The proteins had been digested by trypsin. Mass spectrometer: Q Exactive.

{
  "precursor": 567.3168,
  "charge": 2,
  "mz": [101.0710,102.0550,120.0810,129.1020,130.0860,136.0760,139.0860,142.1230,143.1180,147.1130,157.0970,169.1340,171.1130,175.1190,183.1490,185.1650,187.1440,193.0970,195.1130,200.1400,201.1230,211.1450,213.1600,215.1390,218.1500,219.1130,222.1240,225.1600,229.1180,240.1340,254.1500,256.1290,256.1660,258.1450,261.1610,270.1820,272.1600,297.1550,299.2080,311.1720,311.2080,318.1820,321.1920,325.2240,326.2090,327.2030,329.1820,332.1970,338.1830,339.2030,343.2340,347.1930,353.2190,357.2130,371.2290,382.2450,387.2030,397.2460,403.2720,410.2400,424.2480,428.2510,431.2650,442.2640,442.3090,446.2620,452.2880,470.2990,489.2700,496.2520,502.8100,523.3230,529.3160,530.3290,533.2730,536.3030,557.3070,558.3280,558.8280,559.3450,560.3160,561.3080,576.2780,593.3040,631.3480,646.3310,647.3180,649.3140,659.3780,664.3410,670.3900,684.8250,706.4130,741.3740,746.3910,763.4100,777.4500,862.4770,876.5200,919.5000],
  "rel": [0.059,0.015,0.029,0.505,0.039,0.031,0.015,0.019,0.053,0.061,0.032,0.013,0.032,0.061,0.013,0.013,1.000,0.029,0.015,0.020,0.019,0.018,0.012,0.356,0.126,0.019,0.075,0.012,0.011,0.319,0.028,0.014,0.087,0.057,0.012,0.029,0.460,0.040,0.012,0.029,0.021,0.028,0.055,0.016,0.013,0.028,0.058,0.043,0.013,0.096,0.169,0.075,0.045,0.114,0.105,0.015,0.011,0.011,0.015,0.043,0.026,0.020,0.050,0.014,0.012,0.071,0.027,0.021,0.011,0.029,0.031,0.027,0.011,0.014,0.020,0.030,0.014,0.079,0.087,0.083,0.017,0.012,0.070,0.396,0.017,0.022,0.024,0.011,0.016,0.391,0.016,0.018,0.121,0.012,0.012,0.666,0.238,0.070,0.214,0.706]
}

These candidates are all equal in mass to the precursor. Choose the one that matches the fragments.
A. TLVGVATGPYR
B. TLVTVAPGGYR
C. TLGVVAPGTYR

Select C (TLGVVAPGTYR). The counts of b and y ions that match are 10 for A, 4 for B and 13 for C.

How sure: fairly high, 90%
Annotation:
175.1190 y1 +R
338.1830 y2 +Y
496.2520 y4 +GT
593.3040 y5 +P
297.1550 y5 2+
664.3410 y6 +A
763.4100 y7 +V
862.4770 y8 +V
919.5000 y9 +G
215.1390 b2 +TL
272.1600 b3 +G
371.2290 b4 +V
470.2990 b5 +V
576.2780 y5-NH3
646.3310 y6-H2O
647.3180 y6-NH3
254.1500 b3-H2O
353.2190 b4-H2O
452.2880 b5-H2O
523.3230 b6-H2O
187.1440 a2
343.2340 a4
129.1020 int. GV-CO
143.1180 int. LG-CO
157.0970 int. GV
171.1130 int. LG
256.1290 int. PGT
256.1660 int. GVV
270.1820 int. LGV
327.2030 int. GVVA
136.0760 imm. Y